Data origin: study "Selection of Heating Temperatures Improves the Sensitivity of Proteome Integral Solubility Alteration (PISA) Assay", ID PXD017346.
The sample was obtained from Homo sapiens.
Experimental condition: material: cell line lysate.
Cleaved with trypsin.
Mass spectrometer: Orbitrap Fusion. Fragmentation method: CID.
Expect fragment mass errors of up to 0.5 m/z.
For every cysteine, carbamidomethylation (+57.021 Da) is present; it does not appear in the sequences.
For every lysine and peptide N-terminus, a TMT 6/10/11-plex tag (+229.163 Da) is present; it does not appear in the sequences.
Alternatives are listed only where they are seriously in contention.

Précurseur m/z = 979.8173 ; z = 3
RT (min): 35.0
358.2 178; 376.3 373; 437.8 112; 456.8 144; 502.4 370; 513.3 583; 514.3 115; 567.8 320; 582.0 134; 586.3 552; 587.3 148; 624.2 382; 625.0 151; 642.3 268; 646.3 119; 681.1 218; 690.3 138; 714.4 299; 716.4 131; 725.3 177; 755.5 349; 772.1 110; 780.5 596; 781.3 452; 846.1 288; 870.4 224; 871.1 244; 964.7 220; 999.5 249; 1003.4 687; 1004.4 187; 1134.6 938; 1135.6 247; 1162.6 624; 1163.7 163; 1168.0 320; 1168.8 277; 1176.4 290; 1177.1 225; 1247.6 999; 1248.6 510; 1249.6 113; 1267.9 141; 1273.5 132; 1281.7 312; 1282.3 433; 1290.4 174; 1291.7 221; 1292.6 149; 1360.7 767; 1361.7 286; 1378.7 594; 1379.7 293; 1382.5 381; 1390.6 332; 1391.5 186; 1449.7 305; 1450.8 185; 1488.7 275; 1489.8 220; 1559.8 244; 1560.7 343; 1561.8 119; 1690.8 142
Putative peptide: QLDQCEMILQASEYEDLEHK
Confidence: 99%
Mods: only the fixed ones | Calculated mass: 2936.4302 Da | Intensity explained: 70% | Bond coverage: 17 of 19 | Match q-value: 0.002
Peak identities:
358.2 178 "b1+"; 376.3 373 "y1+"; 437.8 112 "b5++"; 456.8 144 "?"; 502.4 370 "b6++"; 513.3 583 "y2+"; 514.3 115 "y2+ iso1"; 567.8 320 "b7++"; 582.0 134 "y7++"; 586.3 552 "b3+"; 587.3 148 "b3+ iso1"; 624.2 382 "?"; 625.0 151 "?"; 642.3 268 "y3+"; 646.3 119 "?"; 681.1 218 "?"; 690.3 138 "?"; 714.4 299 "b4+"; 716.4 131 "y10-H2O++"; 725.3 177 "y10++"; 755.5 349 "y4+"; 772.1 110 "?"; 780.5 596 "b11++"; 781.3 452 "?"; 846.1 288 "y12++"; 870.4 224 "?"; 871.1 244 "?"; 964.7 220 "?"; 999.5 249 "y6+"; 1003.4 687 "b6+"; 1004.4 187 "b6+ iso1"; 1134.6 938 "b7+"; 1135.6 247 "b7+ iso1"; 1162.6 624 "y7+"; 1163.7 163 "y7+ iso1"; 1168.0 320 "?"; 1168.8 277 "?"; 1176.4 290 "y17++"; 1177.1 225 "?"; 1247.6 999 "b8+"; 1248.6 510 "b8+ iso1"; 1249.6 113 "?"; 1267.9 141 "?"; 1273.5 132 "?"; 1281.7 312 "b19++"; 1282.3 433 "?"; 1290.4 174 "?"; 1291.7 221 "y8+"; 1292.6 149 "y8+ iso1"; 1360.7 767 "b9+"; 1361.7 286 "?"; 1378.7 594 "y9+"; 1379.7 293 "y9+ iso1"; 1382.5 381 "?"; 1390.6 332 "?"; 1391.5 186 "?"; 1449.7 305 "y10+"; 1450.8 185 "y10+ iso1"; 1488.7 275 "b10+"; 1489.8 220 "b10+ iso1"; 1559.8 244 "b11+"; 1560.7 343 "?"; 1561.8 119 "?"; 1690.8 142 "y12+"